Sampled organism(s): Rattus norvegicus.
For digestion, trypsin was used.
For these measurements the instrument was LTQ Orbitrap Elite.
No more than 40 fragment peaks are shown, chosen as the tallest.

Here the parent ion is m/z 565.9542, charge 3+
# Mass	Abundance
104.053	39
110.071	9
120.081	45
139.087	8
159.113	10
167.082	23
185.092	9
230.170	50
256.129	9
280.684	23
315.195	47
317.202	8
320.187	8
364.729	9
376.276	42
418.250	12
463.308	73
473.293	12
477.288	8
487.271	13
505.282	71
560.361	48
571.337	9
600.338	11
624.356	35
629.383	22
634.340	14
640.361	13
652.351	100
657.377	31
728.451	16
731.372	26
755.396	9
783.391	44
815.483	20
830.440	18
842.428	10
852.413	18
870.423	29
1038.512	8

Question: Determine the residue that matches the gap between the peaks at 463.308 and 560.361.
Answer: gap=97.053; residue=proline (P); residue mass=97.053

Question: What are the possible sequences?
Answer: [TMT6plex]-STSFMSVS[Phospho]PSK[TMT6plex] (0.99)

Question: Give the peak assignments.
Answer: 652.351 = b4 | 463.308 = y2 | 505.282 = b3 | 230.170 = cleaved tag | 560.361 = y3 | 315.195 = y4-H3PO4^2 | 120.081 = F immonium | 783.391 = b5 | 376.276 = y1 | 104.053 = M immonium | 624.356 = a4 | 870.423 = b6 | 167.082 = internal-PS-H2O | 280.684 = y3^2 | 629.383 = y4-H3PO4 | 815.483 = y6-H3PO4 | 852.413 = b6-H2O | 728.451 = y5-H3PO4 | 634.340 = b4-H2O | 487.271 = b3-H2O | 418.250 = b2 | 842.428 = a6 | 185.092 = internal-PS | 755.396 = a5 | 364.729 = y5-H3PO4^2 | 1038.512 = b8-H3PO4 | 477.288 = a3 | 317.202 = b1

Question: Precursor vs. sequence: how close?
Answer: +3.0 ppm, based on a calculated m/z of 565.9525.